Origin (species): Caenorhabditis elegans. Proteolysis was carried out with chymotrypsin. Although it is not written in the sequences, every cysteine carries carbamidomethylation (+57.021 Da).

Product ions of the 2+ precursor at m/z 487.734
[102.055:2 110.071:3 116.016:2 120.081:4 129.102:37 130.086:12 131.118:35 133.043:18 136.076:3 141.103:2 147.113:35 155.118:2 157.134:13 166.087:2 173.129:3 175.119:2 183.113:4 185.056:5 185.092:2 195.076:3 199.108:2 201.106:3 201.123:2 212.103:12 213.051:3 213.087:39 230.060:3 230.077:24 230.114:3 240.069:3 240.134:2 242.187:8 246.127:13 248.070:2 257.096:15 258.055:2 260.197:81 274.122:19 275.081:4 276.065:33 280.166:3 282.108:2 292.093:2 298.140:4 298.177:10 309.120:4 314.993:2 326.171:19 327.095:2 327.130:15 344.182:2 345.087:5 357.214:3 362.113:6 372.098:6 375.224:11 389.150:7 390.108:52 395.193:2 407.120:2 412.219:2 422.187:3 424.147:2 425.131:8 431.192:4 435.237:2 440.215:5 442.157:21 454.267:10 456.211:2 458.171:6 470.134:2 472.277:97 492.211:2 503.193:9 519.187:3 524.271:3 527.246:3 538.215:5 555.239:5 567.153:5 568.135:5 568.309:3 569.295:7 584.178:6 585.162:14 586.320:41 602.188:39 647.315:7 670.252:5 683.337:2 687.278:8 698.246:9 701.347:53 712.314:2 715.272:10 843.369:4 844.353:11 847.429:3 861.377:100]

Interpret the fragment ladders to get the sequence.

The precursor is at m/z 487.734, its charge is 2+, and its neutral mass is 973.453 Da.

y ions, from the C-terminus, starting at water plus a proton (19.018):
y1 147.113: +128.095 = K
y2 260.197: +113.084 = L/I
y3 375.224: +115.027 = D
y4 472.277: +97.053 = P
y5 586.320: +114.043 = N
y6 701.347: +115.027 = D
y7 861.377: +160.030 = C(+57.02)
Subtracting the last y ion from MH+: 113.08 = L/I

b ladder from the N-terminus, baseline proton = 1.007:
b2 274.122: +273.115 = a gap (could be C(+57.02) + L/I, or S + W, in either order)
b3 389.150: +115.028 = D
b4 503.193: +114.043 = N
b6 715.272: +212.079 = a gap (could be D + P, in either order)
From: last b ion; to: whole peptide (MH+ - H2O); difference: 241.18 = a gap (could be K + L/I, in either order)

The match is the peptide ICDNPDIK. Its calculated mass is 973.454 Da. These steps cannot tell L from I.

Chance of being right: 99%
What each peak is:
| m/z | ion |
|---|---|
| 861.377 | y7 |
| 472.277 | y4 |
| 260.197 | y2 |
| 701.347 | y6 |
| 390.108 | int. CDN |
| 586.320 | y5 |
| 213.087 | int. PD |
| 129.102 | y1-18 |
| 147.113 | y1 |
| 276.065 | int. CD |
| 230.077 | int. DN |
| 442.157 | int. DNPD |
| 274.122 | b2 |
| 326.171 | int. PDI |
| 133.043 | immonium C(cam) |
| 327.130 | int. DNP |
| 246.127 | a2 |
| 212.103 | int. NP |
| 130.086 | y1-17 |
| 375.224 | y3 |
| 844.353 | y7-17 |
| 715.272 | b6 |
| 454.267 | y4-18 |
| 698.246 | b6-17 |
| 503.193 | b4 |
| 242.187 | y2-18 |
| 687.278 | a6 |
| 389.150 | b3 |
| 569.295 | y5-17 |
| 440.215 | int. NPDI |
| 843.369 | y7-18 |
| 431.192 | y7^2+ |
| 568.309 | y5-18 |
| 357.214 | y3-18 |
| 422.187 | y7-18^2+ |
| 185.092 | int. PD-28 |
| 248.070 | int. CD-28 |
| 683.337 | y6-18 |